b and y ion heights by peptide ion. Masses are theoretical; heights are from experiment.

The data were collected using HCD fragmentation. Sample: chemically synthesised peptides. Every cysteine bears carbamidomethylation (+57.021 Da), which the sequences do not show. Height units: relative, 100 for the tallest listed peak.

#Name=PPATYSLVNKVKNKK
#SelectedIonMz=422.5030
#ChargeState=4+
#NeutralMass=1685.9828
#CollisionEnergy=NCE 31
  m/z=147.113, I=41 (y1)
  m/z=195.113, I=3 (b2)
  m/z=266.150, I=16 (b3)
  m/z=275.208, I=7 (y2)
  m/z=308.711, I=1 (y5^2)
  m/z=319.878, I=5 (y8^3)
  m/z=357.573, I=5 (y9^3)
  m/z=367.198, I=70 (b4)
  m/z=372.758, I=6 (y6^2)
  m/z=386.584, I=3 (y10^3)
  m/z=389.251, I=13 (y3)
  m/z=429.780, I=54 (y7^2)
  m/z=479.314, I=100 (y8^2)
  m/z=498.300, I=5 (y13^3)
  m/z=517.346, I=14 (y4)
  m/z=530.261, I=33 (b5)
  m/z=530.651, I=7 (y14^3)
  m/z=535.856, I=49 (y9^2)
  m/z=579.372, I=48 (y10^2)
  m/z=616.414, I=20 (y5)
  m/z=617.293, I=30 (b6)
  m/z=660.904, I=3 (y11^2)
  m/z=711.427, I=2 (y12^2)
  m/z=744.509, I=9 (y6)
  m/z=746.946, I=2 (y13^2)
  m/z=858.552, I=13 (y7)
  m/z=957.620, I=3 (y8)

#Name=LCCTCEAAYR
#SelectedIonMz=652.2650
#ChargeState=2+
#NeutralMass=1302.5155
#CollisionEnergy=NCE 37
  m/z=175.119, I=28 (y1)
  m/z=274.122, I=30 (b2)
  m/z=338.182, I=13 (y2)
  m/z=385.169, I=2 (y6^2)
  m/z=409.219, I=16 (y3)
  m/z=434.153, I=3 (b3)
  m/z=480.257, I=39 (y4)
  m/z=515.708, I=1 (y8^2)
  m/z=595.723, I=2 (y9^2)
  m/z=609.299, I=26 (y5)
  m/z=769.330, I=49 (y6)
  m/z=870.377, I=66 (y7)
  m/z=1030.408, I=100 (y8)
  m/z=1190.439, I=14 (y9)

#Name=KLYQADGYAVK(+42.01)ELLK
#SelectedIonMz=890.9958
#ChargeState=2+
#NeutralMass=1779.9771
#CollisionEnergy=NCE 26
  m/z=147.113, I=33 (y1)
  m/z=242.186, I=36 (b2)
  m/z=260.197, I=27 (y2)
  m/z=373.281, I=30 (y3)
  m/z=405.250, I=31 (b3)
  m/z=502.324, I=30 (y4)
  m/z=533.308, I=10 (b4)
  m/z=604.345, I=32 (b5)
  m/z=640.338, I=14 (b11^2)
  m/z=672.429, I=48 (y5)
  m/z=704.859, I=48 (b12^2)
  m/z=719.372, I=76 (b6)
  m/z=770.406, I=40 (y13^2)
  m/z=771.497, I=30 (y6)
  m/z=842.535, I=56 (y7)
  m/z=939.457, I=13 (b8)
  m/z=1005.598, I=13 (y8)
  m/z=1062.619, I=99 (y9)
  m/z=1109.563, I=56 (b10)
  m/z=1177.646, I=100 (y10)
  m/z=1248.683, I=93 (y11)
  m/z=1376.742, I=43 (y12)
  m/z=1408.711, I=18 (b12)
  m/z=1539.805, I=47 (y13)
  m/z=1652.889, I=15 (y14)

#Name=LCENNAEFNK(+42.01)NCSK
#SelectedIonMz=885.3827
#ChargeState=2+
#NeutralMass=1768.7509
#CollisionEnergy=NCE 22
  m/z=147.113, I=7 (y1)
  m/z=234.145, I=16 (y2)
  m/z=274.122, I=45 (b2)
  m/z=394.175, I=25 (y3)
  m/z=403.165, I=21 (b3)
  m/z=508.218, I=48 (y4)
  m/z=517.208, I=13 (b4)
  m/z=631.250, I=22 (b5)
  m/z=678.324, I=33 (y5)
  m/z=684.304, I=2 (y11^2)
  m/z=702.288, I=33 (b6)
  m/z=748.825, I=29 (y12^2)
  m/z=792.367, I=70 (y6)
  m/z=828.841, I=40 (y13^2)
  m/z=831.330, I=26 (b7)
  m/z=939.435, I=100 (y7)
  m/z=978.399, I=15 (b8)
  m/z=1068.478, I=85 (y8)
  m/z=1092.442, I=8 (b9)
  m/z=1139.515, I=48 (y9)
  m/z=1253.558, I=29 (y10)
  m/z=1262.547, I=19 (b10)
  m/z=1367.601, I=33 (y11)
  m/z=1376.590, I=8 (b11)
  m/z=1496.643, I=35 (y12)
  m/z=1536.621, I=7 (b12)

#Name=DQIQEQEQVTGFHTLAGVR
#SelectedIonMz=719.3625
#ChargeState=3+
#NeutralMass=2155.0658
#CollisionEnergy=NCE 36
  m/z=175.119, I=11 (y1)
  m/z=244.093, I=100 (b2)
  m/z=274.187, I=2 (y2)
  m/z=331.209, I=9 (y3)
  m/z=357.177, I=10 (b3)
  m/z=377.222, I=7 (y7^2)
  m/z=402.246, I=12 (y4)
  m/z=450.756, I=3 (y8^2)
  m/z=479.267, I=3 (y9^2)
  m/z=485.235, I=1 (b4)
  m/z=515.330, I=10 (y5)
  m/z=529.791, I=9 (y10^2)
  m/z=579.325, I=5 (y11^2)
  m/z=614.278, I=3 (b5)
  m/z=616.378, I=22 (y6)
  m/z=643.354, I=1 (y12^2)
  m/z=707.875, I=3 (y13^2)
  m/z=753.437, I=22 (y7)
  m/z=771.905, I=2 (y14^2)
  m/z=836.426, I=1 (y15^2)
  m/z=900.505, I=9 (y8)
  m/z=957.526, I=28 (y9)
  m/z=1058.574, I=50 (y10)
  m/z=1157.643, I=22 (y11)
  m/z=1285.701, I=11 (y12)
  m/z=1414.744, I=6 (y13)
  m/z=1542.802, I=2 (y14)
  m/z=1671.845, I=1 (y15)

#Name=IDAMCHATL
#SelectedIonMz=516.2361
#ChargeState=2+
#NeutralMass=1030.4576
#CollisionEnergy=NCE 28
  m/z=132.102, I=30 (y1)
  m/z=229.118, I=73 (b2)
  m/z=233.150, I=11 (y2)
  m/z=300.155, I=22 (b3)
  m/z=400.165, I=3 (b7^2)
  m/z=402.181, I=3 (y7^2)
  m/z=441.246, I=14 (y4)
  m/z=450.689, I=5 (b8^2)
  m/z=601.276, I=25 (y5)
  m/z=728.285, I=5 (b6)
  m/z=732.317, I=21 (y6)
  m/z=799.323, I=7 (b7)
  m/z=803.354, I=80 (y7)
  m/z=900.370, I=24 (b8)
  m/z=918.381, I=100 (y8)

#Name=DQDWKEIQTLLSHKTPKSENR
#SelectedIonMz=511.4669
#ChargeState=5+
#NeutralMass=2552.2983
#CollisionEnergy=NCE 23
  m/z=175.119, I=4 (y1)
  m/z=244.093, I=64 (b2)
  m/z=359.120, I=18 (b3)
  m/z=401.672, I=7 (b6^2)
  m/z=416.220, I=4 (y7^2)
  m/z=432.905, I=14 (y11^3)
  m/z=458.214, I=7 (b7^2)
  m/z=470.600, I=18 (y12^3)
  m/z=480.267, I=7 (y8^2)
  m/z=504.283, I=100 (y13^3)
  m/z=546.969, I=79 (y14^3)
  m/z=584.664, I=14 (y15^3)
  m/z=592.313, I=14 (y10^2)
  m/z=627.678, I=14 (y16^3)
  m/z=629.309, I=11 (b10^2)
  m/z=648.855, I=21 (y11^2)
  m/z=670.376, I=11 (y17^3)
  m/z=802.337, I=21 (b6)
  m/z=915.421, I=7 (b7)